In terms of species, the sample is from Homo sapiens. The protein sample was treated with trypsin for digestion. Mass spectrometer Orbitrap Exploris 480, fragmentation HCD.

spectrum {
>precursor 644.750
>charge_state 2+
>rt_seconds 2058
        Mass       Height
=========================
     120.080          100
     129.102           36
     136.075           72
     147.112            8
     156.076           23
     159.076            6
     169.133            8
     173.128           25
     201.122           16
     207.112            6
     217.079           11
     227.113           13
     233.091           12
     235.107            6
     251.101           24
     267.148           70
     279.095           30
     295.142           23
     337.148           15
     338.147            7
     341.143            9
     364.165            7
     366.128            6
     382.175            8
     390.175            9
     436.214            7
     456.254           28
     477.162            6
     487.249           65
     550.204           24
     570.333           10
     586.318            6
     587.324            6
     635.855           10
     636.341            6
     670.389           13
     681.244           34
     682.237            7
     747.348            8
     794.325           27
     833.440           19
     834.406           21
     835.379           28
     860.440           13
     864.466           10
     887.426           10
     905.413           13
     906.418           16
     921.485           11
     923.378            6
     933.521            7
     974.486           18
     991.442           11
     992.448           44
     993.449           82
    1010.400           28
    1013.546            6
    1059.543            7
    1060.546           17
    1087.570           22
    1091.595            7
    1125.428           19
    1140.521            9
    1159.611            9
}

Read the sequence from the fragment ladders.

The precursor, m/z 644.750 with charge state 2+, has neutral mass 1287.485 Da.

y series, read from the C-terminus, beginning at water plus a proton (19.018):
y1 156.076: +137.058 = H
y2 227.113: +71.037 = A
y3 390.175: +163.062 = Y
y4 550.204: +160.029 = C(+57.02)
y5 681.244: +131.040 = M
y6 794.325: +113.081 = L/I
y7 923.378: +129.053 = E
y8 1010.400: +87.022 = S
y9 1125.428: +115.028 = D
Delta mass, final y ion to intact peptide (MH+): 163.06 = Y

b series, reading in from the N-terminus, initial value a proton (1.007):
b2 279.095: +278.088 = tentatively D + Y, or M + M(+15.99), order unknown
b3 366.128: +87.033 = S

The peptide that matches is YDSELMC[+57.0215]YAH, with a calculated mass of 1287.490 Da. The steps do not tell L from I, so the letters chosen there are not shown by the ladders.

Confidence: 0.99
Peak identities: y_1+ at 156.076 | y_2+ at 227.113 | y_3+ at 390.175 | y_4+ at 550.204 | y_5+ at 681.244 | y_6+ at 794.325 | y_7+ at 923.378 | y_8+ at 1010.400 | y_9+ at 1125.428 | b_2+ at 279.095 | b_3+ at 366.128 | b_4-H2O+ at 477.162 | a_2+ at 251.101 | imm. Y at 136.075